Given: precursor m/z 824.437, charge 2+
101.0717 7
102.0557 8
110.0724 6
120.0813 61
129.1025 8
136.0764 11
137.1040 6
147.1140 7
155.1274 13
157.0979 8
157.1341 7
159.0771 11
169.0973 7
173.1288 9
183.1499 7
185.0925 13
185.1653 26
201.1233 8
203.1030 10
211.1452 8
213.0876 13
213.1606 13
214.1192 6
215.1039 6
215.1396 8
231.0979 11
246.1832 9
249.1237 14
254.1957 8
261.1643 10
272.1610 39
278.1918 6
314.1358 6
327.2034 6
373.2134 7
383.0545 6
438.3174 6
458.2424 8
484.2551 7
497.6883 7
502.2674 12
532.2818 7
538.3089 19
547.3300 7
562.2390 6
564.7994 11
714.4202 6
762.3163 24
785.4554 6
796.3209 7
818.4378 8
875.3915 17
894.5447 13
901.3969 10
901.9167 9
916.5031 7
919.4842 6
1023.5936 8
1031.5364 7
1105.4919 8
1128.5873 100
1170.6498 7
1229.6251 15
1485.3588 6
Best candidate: TGLFTPDMAFEAIVK[+8.0142]
Match probability: 99%
Mods: a heavy SILAC label on K15; Chemical formula: C70[13C]6H118N14[15N]2O22S; Backbone bonds with an ion: 11 of 14; Measured neutral mass: 1646.859 Da; Order not fixed by the main ion series: T1-G2, F10-E11, A12-I13
Ion assignments:
m/z 1128.59: y10
m/z 120.08: F immonium
m/z 272.16: b3
m/z 1229.63: y11
m/z 155.13: y1
m/z 502.27: b5-H2O
m/z 159.08: b2
m/z 564.80: y10 2+
m/z 254.20: y2
m/z 102.06: E immonium
m/z 916.50: y8
m/z 1031.54: y9
m/z 314.14: internal-TPD
m/z 714.42: y6
m/z 438.32: y4
m/z 785.46: y7

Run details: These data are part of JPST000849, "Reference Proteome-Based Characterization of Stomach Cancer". Species sampled: Homo sapiens. Experimental condition: strain: SNU-16; material: cells; health: stomach cancer; fraction: fraction 6. Peptides were generated by digestion with trypsin. Acquisition details: instrument Q Exactive, fragmentation HCD.